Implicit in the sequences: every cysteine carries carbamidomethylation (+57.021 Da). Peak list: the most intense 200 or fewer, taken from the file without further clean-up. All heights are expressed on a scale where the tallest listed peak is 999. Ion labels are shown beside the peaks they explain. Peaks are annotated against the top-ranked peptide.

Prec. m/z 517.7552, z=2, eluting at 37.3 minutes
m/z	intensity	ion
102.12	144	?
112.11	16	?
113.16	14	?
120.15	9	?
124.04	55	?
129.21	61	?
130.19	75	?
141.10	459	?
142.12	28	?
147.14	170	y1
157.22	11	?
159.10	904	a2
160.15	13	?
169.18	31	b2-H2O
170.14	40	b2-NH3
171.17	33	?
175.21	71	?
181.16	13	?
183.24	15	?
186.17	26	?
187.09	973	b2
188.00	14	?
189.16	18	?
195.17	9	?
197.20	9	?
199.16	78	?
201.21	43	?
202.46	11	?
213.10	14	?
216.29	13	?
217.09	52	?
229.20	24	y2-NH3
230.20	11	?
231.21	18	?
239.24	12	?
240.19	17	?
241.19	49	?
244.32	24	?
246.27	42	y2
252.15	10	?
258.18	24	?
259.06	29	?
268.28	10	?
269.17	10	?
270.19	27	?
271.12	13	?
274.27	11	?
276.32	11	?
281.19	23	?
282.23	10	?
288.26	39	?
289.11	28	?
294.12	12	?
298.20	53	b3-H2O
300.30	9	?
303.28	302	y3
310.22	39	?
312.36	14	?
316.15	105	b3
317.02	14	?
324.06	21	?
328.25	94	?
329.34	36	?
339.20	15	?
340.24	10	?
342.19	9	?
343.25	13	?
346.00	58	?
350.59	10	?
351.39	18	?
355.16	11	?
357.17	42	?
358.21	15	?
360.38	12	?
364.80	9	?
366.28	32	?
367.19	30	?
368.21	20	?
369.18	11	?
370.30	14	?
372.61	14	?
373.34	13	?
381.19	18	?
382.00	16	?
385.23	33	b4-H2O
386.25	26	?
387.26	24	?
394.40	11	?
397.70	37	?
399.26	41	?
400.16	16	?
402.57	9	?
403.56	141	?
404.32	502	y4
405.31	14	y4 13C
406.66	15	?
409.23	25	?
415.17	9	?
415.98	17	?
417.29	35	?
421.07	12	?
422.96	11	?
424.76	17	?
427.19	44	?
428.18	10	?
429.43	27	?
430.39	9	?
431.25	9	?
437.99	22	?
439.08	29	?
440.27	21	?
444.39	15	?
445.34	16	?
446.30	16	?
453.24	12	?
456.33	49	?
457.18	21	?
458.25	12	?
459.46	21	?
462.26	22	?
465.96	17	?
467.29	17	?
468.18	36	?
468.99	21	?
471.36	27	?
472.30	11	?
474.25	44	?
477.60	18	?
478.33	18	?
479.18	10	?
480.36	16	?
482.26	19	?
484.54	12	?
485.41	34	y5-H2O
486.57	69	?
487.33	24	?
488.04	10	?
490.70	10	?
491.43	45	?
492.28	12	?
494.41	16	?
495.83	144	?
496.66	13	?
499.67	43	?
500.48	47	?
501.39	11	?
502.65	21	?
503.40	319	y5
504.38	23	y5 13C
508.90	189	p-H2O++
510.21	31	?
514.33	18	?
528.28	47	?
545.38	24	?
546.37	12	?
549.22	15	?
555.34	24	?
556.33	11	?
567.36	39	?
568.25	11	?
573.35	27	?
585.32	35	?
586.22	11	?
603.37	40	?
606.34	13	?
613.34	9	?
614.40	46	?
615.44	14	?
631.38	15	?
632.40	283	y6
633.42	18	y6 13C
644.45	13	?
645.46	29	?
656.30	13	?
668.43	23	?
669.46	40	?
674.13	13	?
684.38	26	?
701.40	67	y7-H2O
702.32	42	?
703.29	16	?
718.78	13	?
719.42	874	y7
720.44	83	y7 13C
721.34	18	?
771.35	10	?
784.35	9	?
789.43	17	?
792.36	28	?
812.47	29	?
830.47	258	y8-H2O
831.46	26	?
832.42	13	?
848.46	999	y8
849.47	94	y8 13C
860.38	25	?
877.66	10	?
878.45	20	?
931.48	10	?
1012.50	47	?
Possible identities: {"GQ[+0.9840]ESEVTGVK": 0.95}
Mods: deamidation on Q2 | Elemental formula: C42H71N11O19 | Calculated mass: 1033.4928 Da | Precursor error: +3.0 ppm | Explained intensity: 57% | Cleavages seen: 8 of 9 | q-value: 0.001 | Measured neutral mass: 1033.496 Da | Order not fixed by the main ion series: G1-Q2

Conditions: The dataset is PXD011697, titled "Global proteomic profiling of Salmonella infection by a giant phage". Sample from Salmonella phage SPN3US. Sample conditions: material: cells; medium: M9CA medium with glucose. Digest: trypsin. Instrument = Orbitrap Fusion Lumos. Fragment masses are of low resolution, good to about 0.5 m/z.